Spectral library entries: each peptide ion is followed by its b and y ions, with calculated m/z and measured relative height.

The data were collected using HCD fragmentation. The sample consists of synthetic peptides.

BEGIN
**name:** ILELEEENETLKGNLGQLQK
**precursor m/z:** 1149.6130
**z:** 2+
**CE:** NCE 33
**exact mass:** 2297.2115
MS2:
(227.175,79.8) "b2+"|(275.171,30.4) "y2+"|(356.218,100.0) "b3+"|(388.255,20.8) "y3+"|(573.336,35.2) "y5+"
(598.345,23.3) "b5+"|(686.420,17.0) "y6+"|(850.944,13.9) "y15++"|(856.430,16.1) "b7+"|(857.484,70.7) "y8+"
(972.008,31.6) "y17++"|(985.579,58.8) "y9+"|(1036.529,26.4) "y18++"|(1098.663,12.6) "y10+"|(1099.515,11.1) "b9+"
(1199.711,34.3) "y11+"|(1328.753,20.6) "y12+"|(1442.796,31.7) "y13+"|(1571.839,23.3) "y14+"
END

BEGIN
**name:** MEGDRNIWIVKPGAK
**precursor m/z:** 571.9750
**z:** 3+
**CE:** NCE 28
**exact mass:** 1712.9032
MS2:
(147.113,54.7) "y1+"|(261.090,10.5) "b2+"|(356.739,10.1) "y7++"|(372.224,63.3) "y4+"|(408.687,10.6) "b7++"
(500.319,19.9) "y5+"|(501.727,33.3) "b8++"|(599.388,73.5) "y6+"|(641.393,12.8) "y11++"|(703.283,10.2) "b6+"
(712.472,55.6) "y7+"|(720.377,9.2) "b12++"|(727.417,100.0) "y13++"|(791.939,78.8) "y14++"|(816.367,54.4) "b7+"
(898.551,10.9) "y8+"|(1002.446,27.7) "b8+"
END

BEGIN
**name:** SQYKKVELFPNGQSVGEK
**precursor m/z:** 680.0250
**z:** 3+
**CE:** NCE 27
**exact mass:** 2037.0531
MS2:
(147.113,7.3) "y1+"|(216.098,29.1) "b2+"|(333.177,5.5) "y3+"|(379.161,4.9) "b3+"|(432.245,4.4) "y4+"
(458.230,87.4) "y9++"|(488.777,3.9) "b8++"|(507.256,1.6) "b4+"|(519.277,6.3) "y5+"|(531.764,15.4) "y10++"
(562.311,22.7) "b9++"|(610.837,2.5) "b10++"|(635.351,2.5) "b5+"|(647.336,1.7) "y6+"|(667.859,3.7) "b11++"
(704.357,13.4) "y7+"|(734.420,2.4) "b6+"|(760.399,1.8) "b13++"|(766.409,4.3) "y14++"|(818.400,15.7) "y8+"
(830.457,7.1) "y15++"|(863.462,7.3) "b7+"|(881.960,1.8) "b16++"|(911.989,11.8) "y16++"|(915.453,100.0) "y9+"
(946.481,2.2) "b17++"|(976.546,8.8) "b8+"|(1062.521,7.7) "y10+"|(1123.615,24.4) "b9+"|(1175.605,1.5) "y11+"
END

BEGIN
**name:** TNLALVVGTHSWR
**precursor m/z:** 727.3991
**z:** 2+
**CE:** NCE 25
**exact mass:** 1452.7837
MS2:
(175.119,5.7) "y1+"|(216.098,34.3) "b2+"|(329.182,34.5) "b3+"|(361.198,5.4) "y2+"|(400.219,41.8) "b4+"
(448.230,12.3) "y3+"|(471.251,3.9) "y8++"|(513.303,34.3) "b5+"|(527.793,9.4) "y9++"|(563.312,15.5) "y10++"
(585.289,14.4) "y4+"|(612.372,31.6) "b6+"|(619.854,25.9) "y11++"|(676.875,4.0) "y12++"|(686.337,17.0) "y5+"
(711.440,10.5) "b7+"|(743.358,92.6) "y6+"|(768.461,1.9) "b8+"|(842.427,100.0) "y7+"|(869.509,1.4) "b9+"
(941.495,83.6) "y8+"|(1006.568,5.0) "b10+"|(1054.579,58.1) "y9+"|(1093.600,1.8) "b11+"|(1125.616,37.7) "y10+"
(1238.700,10.6) "y11+"|(1279.679,1.6) "b12+"
END

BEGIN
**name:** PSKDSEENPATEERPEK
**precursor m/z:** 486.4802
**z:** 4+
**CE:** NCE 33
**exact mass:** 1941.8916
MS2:
(147.113,15.9) "y1+"|(157.097,4.4) "b3++"|(185.092,7.3) "b2+"|(187.108,3.1) "y3++"|(329.680,9.2) "y5++"
(352.849,37.5) "y9+++"|(373.208,3.7) "y3+"|(387.169,7.2) "b7++"|(394.201,3.3) "y6++"|(428.214,5.6) "b4+"
(444.191,14.4) "b8++"|(444.725,17.5) "y7++"|(480.243,21.6) "y8++"|(528.770,100.0) "y9++"|(585.791,8.9) "y10++"
(615.954,5.5) "y16+++"|(644.289,5.7) "b6+"|(658.352,12.3) "y5+"|(773.331,11.9) "b7+"|(787.394,14.7) "y6+"
(815.863,3.9) "y14++"|(887.374,6.8) "b8+"|(888.442,38.6) "y7+"|(959.479,14.6) "y8+"|(1056.532,2.9) "y9+"
END

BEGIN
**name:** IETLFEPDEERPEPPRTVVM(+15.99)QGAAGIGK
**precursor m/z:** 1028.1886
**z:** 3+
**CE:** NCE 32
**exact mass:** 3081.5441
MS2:
(147.113,21.5) "y1+"|(204.134,100.0) "y2+"|(243.134,75.2) "b2+"|(317.218,15.7) "y3+"|(344.182,68.2) "b3+"
(374.240,33.3) "y4+"|(445.277,24.8) "y5+"|(749.414,37.7) "y15++"|(940.512,10.6) "y18++"|(1069.555,17.5) "y20++"
(1175.595,36.9) "y22++"|(1240.116,10.9) "y23++"|(1255.615,12.3) "b21++"|(1313.650,44.7) "y24++"|(1319.645,15.2) "b23++"
(1383.674,20.7) "b25++"|(1420.716,24.7) "y26++"|(1585.738,25.9) "b13+"
END

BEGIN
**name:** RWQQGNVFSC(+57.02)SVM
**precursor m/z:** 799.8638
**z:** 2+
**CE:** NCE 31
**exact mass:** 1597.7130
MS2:
(150.058,10.0) "y1+"|(249.127,100.0) "y2+"|(385.688,9.2) "b6++"|(435.222,20.9) "b7++"|(471.246,10.9) "b3+"
(508.757,11.9) "b8++"|(552.273,10.4) "b9++"|(599.305,6.7) "b4+"|(770.369,19.0) "b6+"|(869.438,51.7) "b7+"
(1016.506,33.0) "b8+"|(1103.538,13.9) "b9+"|(1263.569,10.1) "b10+"|(1350.601,6.4) "b11+"
END

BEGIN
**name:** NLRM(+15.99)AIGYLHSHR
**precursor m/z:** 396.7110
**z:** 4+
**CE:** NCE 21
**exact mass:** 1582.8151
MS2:
(175.119,5.5) "y1+"|(228.134,1.7) "b2+"|(266.139,1.5) "b4++"|(268.638,7.6) "y4++"|(301.658,5.9) "b5++"
(325.180,8.9) "y5++"|(384.235,1.6) "b3+"|(399.210,11.3) "y3+"|(406.712,3.3) "y6++"|(435.222,100.0) "y7++"
(452.903,38.3) "y11+++"|(490.598,30.0) "y12+++"|(491.764,13.9) "y8++"|(527.283,5.5) "y9++"|(536.269,10.5) "y4+"
(602.308,12.4) "b5+"|(649.353,4.3) "y5+"
END

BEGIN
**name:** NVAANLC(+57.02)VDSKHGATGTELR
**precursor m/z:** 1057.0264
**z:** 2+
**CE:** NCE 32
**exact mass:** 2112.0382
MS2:
(214.119,56.7) "b2+"|(285.156,49.3) "b3+"|(288.203,36.4) "y2+"|(356.193,21.3) "b4+"|(470.236,24.7) "b5+"
(575.315,22.1) "y5+"|(804.421,63.6) "y8+"|(822.412,21.9) "y15++"|(879.434,59.2) "y16++"|(914.952,49.1) "y17++"
(941.480,100.0) "y9+"|(950.471,53.8) "y18++"|(1156.607,59.2) "y11+"|(1271.634,55.7) "y12+"|(1370.702,49.4) "y13+"
(1530.733,65.1) "y14+"
END

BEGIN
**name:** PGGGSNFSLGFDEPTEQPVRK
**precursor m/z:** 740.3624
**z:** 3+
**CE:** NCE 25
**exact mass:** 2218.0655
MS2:
(147.113,18.3) "y1+"|(155.081,17.9) "b2+"|(212.103,10.2) "b3+"|(269.124,7.3) "b4+"|(303.214,7.9) "y2+"
(356.156,7.7) "b5+"|(470.199,7.0) "b6+"|(477.772,100.0) "y8++"|(499.335,45.5) "y4+"|(542.293,37.5) "y9++"
(599.807,15.0) "y10++"|(617.268,20.5) "b7+"|(627.394,13.0) "y5+"|(673.341,14.2) "y11++"|(701.852,24.0) "y12++"
(704.300,15.6) "b8+"|(756.436,12.7) "y6+"|(758.394,19.1) "y13++"|(801.910,28.2) "y14++"|(817.384,24.0) "b9+"
(857.484,15.6) "y7+"|(874.405,17.2) "b10+"|(875.444,21.8) "y15++"|(932.465,11.6) "y16++"|(954.537,61.0) "y8+"
(975.981,8.4) "y17++"|(1004.492,13.0) "y18++"|(1021.474,9.4) "b11+"|(1033.003,20.0) "y19++"|(1036.987,6.1) "b20++"
(1061.514,44.9) "y20++"|(1083.579,8.7) "y9+"|(1136.501,30.5) "b12+"|(1198.606,12.6) "y10+"|(1265.543,32.6) "b13+"
(1402.696,7.1) "y12+"
END

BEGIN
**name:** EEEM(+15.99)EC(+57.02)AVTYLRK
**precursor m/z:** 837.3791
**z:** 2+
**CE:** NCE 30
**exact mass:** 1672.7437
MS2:
(303.214,20.2) "y2+"|(388.135,19.0) "b3+"|(416.298,19.1) "y3+"|(535.170,11.5) "b4+"|(579.361,31.9) "y4+"
(643.815,23.9) "y10++"|(680.409,100.0) "y5+"|(708.336,28.5) "y11++"|(779.477,46.8) "y6+"|(850.515,52.1) "y7+"
(1010.545,61.8) "y8+"|(1139.588,46.1) "y9+"|(1415.666,14.7) "y11+"
END

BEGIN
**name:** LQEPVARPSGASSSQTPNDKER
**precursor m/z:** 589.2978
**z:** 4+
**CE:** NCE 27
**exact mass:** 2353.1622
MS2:
(175.119,1.9) "y1+"|(216.632,1.0) "y3++"|(242.150,46.5) "b2+"|(304.162,0.5) "y2+"|(371.193,18.8) "b3+"
(379.693,8.4) "y6++"|(397.730,0.5) "b7++"|(430.217,2.6) "y7++"|(432.257,2.0) "y3+"|(468.245,0.2) "b4+"
(494.246,1.1) "y8++"|(518.283,0.4) "b10++"|(520.913,1.0) "y15+++"|(537.762,1.9) "y9++"|(547.283,0.6) "y4+"
(572.947,1.7) "y16+++"|(581.278,3.6) "y10++"|(596.626,4.3) "y17+++"|(624.794,1.4) "y11++"|(629.649,3.4) "y18+++"
(660.313,0.4) "y12++"|(661.326,0.8) "y5+"|(662.000,100.0) "y19+++"|(684.343,0.8) "b20+++"|(684.349,0.8) "b14++"
(688.824,0.6) "y13++"|(705.014,78.2) "y20+++"|(727.357,0.5) "b21+++"|(747.700,6.3) "y21+++"|(748.379,5.1) "b15++"
(758.379,11.2) "y6+"|(780.866,1.6) "y15++"|(847.429,0.3) "b17++"|(859.427,3.7) "y7+"|(894.435,0.7) "y17++"
(943.969,0.3) "y18++"|(987.485,0.7) "y8+"|(992.496,1.0) "y19++"|(1074.517,0.4) "y9+"
END